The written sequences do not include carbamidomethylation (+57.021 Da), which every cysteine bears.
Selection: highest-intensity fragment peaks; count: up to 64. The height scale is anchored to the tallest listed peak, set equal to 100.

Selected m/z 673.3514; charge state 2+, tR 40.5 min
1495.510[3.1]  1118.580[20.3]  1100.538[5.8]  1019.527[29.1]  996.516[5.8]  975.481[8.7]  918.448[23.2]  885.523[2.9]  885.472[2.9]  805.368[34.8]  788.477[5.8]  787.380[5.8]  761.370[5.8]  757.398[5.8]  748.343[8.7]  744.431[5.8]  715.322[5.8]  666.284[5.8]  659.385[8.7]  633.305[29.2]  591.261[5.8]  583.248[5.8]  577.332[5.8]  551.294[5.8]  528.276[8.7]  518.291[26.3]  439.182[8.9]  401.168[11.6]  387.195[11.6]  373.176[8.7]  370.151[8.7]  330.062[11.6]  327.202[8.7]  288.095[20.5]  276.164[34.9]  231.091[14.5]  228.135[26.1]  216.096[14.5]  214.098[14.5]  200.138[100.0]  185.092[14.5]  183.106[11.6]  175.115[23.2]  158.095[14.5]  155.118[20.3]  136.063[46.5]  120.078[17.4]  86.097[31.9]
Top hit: NIVTIGDDIETR - very high
Mods: none; Formula: C56H96N16O22; Calculated mass: 1344.6885 Da; Mass error: -0.2 ppm; Share of listed intensity explained: 59%; Cleavages seen: 9 of 11; Neutral mass: 1344.688 Da; Stretches of unproven order: N1-I2, I9-E10
Identified fragments:
86.10  immonium L/I
158.10  y1-NH3+
175.12  y1+
200.14  a2+
228.14  b2+
276.16  y2+
327.20  b3+
387.20  y3-H2O+
401.17  int IGDD
518.29  y4+
633.31  y5+
748.34  y6+
787.38  y7-H2O+
805.37  y7+
918.45  y8+
1019.53  y9+
1100.54  y10-H2O+
1118.58  y10+

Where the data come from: Proteins were digested with trypsin.